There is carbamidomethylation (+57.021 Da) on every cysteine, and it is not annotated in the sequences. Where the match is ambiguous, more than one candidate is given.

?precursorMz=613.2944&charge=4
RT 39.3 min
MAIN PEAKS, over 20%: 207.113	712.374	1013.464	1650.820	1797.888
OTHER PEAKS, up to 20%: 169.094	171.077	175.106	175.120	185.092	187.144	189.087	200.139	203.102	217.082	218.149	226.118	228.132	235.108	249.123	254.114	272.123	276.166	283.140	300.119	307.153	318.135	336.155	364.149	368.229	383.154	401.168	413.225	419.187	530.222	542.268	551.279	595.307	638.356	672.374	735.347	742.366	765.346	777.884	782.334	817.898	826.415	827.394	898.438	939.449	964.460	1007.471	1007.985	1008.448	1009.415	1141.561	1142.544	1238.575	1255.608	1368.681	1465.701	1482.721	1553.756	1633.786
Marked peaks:
171.077: TS-H2O internal
175.120: y1
185.092: TT-H2O internal
189.087: TS internal
200.139: NL-CO internal
203.102: TT internal
207.113: y3 2+
217.082: SE internal
228.132: NL internal
235.108: b2
276.166: y2
283.140: PAN internal
307.153: y5 2+
336.155: b3
364.149: SEF internal
401.168: DADV internal
413.225: y3
419.187: b4-H2O
542.268: y4
712.374: y6
782.334: b7-H2O
827.394: y7
898.438: y8
1007.471: y18 2+
1013.464: y9
1141.561: y10
1238.575: y11-NH3
1255.608: y11
1368.681: y12
1465.701: y13-NH3
1482.721: y13
1553.756: y14
1633.786: y15-NH3
1650.820: y15
1797.888: y16
Candidates:
1. AYTTSEFPANLNKDADVAEHTR	0.99
Intensity explained: 80%
Bond coverage: 19 of 21
Measured neutral mass: 2449.148 Da

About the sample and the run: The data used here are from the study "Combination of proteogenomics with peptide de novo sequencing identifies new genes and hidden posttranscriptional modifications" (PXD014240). Sample organism: Sordaria macrospora. Sample details: strain: R19027 (wild type); genotype: wild type; genome: PRJNA391581; material: mycelium; time: 7 days; medium: BMM liquid medium; method: trypsin digestion, pH 8. The protein sample was treated with trypsin for digestion.